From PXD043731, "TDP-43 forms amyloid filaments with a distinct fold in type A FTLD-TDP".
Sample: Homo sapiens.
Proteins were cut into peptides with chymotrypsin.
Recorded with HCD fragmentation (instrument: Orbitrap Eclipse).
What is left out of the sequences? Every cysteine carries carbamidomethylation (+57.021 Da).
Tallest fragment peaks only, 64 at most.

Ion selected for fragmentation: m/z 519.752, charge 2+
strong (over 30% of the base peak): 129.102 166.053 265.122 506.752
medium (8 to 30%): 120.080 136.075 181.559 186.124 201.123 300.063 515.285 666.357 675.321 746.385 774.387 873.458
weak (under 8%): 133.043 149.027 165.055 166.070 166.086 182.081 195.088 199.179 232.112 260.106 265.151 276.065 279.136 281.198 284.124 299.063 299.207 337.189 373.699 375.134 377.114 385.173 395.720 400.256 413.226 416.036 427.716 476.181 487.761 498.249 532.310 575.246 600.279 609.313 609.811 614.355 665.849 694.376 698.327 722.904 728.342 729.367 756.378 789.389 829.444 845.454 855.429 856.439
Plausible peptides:
1. GKLTDCVVM(+15.99) | 99%
Elemental formula: C42H75N11O15S2
Protein match: Heterogeneous nuclear ribonucleoproteins A2/B1 (HNRNPA2B1, P22626)
Observed mass: 1037.489 Da
Termini: one end was not made by the enzyme
Residues whose order the peaks leave open: G1-K2
Fragment ions: 133.043 imm. C(cam) | 166.053 y1+ | 186.124 b2+ | 201.123 y2-CH4SO+ | 232.112 int CV-CO | 260.106 int CV | 265.122 y2+ | 276.065 int DC | 281.198 b3-H2O+ | 299.207 b3+ | 375.134 int DCV | 377.114 int TDC | 400.256 b4+ | 476.181 int TDCV | 498.249 b5-NH3+ | 515.285 b5+ | 575.246 y5-CH4SO+ | 675.321 b6+ | 746.385 a7+ | 756.378 b7-H2O+ | 774.387 b7+ | 845.454 a8+ | 855.429 b8-H2O+ | 856.439 b8-NH3+ | 873.458 b8+